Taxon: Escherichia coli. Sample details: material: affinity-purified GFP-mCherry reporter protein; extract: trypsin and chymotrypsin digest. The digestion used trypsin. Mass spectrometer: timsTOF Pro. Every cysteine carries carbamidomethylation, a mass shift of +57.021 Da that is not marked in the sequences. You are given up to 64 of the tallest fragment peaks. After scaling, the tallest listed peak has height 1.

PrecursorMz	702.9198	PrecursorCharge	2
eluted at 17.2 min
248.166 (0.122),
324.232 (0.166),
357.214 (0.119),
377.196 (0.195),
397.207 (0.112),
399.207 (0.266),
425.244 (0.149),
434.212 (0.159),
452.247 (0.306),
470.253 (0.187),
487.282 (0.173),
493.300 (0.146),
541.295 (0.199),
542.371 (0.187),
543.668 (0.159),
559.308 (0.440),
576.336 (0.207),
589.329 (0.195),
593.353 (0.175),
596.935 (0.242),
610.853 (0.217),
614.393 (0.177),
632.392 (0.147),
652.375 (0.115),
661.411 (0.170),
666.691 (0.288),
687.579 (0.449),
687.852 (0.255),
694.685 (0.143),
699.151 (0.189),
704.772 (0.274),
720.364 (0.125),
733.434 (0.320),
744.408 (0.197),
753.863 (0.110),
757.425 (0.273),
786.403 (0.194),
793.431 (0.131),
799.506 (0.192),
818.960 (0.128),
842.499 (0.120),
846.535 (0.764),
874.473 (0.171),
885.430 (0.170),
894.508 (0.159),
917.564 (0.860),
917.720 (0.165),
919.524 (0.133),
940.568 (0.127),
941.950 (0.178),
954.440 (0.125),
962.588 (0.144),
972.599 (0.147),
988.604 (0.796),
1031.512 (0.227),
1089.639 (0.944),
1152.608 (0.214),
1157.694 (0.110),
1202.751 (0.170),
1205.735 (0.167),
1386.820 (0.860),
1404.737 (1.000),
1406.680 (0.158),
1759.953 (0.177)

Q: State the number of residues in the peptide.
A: The peptide has 14 residues.

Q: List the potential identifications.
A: TTLTAAITTVLAKT
Confidence: very strong, 99%

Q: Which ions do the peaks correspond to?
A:
- y11, 1089.64
- y9, 917.56
- y10, 988.60
- y8, 846.54
- b6, 559.31
- y7, 733.43
- b6-H2O, 541.30
- b5-H2O, 470.25
- y6-H2O, 614.39
- y12-NH3^2, 593.35
- b9, 874.47
- y12, 1202.75
- y6, 632.39
- internal-LTAA, 357.21
- b12, 1157.69

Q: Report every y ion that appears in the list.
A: y6, y7, y8, y9, y10, y11 and y12.

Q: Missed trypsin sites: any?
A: missed=1; after K13.

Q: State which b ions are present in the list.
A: b6, b9 and b12.

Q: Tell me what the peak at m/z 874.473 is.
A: m/z 874.473 = b9; the first 9 residues (TTLTAAITT), charge 1+.